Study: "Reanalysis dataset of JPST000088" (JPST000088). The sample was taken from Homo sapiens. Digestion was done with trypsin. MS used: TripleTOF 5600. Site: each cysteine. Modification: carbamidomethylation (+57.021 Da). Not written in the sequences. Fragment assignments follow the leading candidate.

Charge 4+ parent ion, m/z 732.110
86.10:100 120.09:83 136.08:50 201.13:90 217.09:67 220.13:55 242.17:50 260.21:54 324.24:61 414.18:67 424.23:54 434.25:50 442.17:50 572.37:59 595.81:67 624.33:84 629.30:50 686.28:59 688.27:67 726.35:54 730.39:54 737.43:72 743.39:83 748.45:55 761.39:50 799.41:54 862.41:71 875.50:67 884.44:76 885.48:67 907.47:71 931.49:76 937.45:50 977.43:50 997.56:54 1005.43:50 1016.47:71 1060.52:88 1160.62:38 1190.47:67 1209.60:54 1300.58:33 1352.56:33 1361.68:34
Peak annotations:
y5+: 572.37
y8+ +DED: 931.49
y9+ +E: 1060.52
b4+: 414.18
b6+ +PL: 624.33
b9+ +IFL: 997.56
b10+ +Y: 1160.62
y7-NH3+: 799.41
Interpretation: GPQMPLIFLYVVDTCMEDEDLQALK (90%)
Modified residues: only the fixed ones
Chemical formula: C130H205N29O41S3
Bonds covered: 7 of 24
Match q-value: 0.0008
From protein: Protein transport protein Sec23A (SEC23A, Q15436)
Precursor neutral mass: 2924.411 Da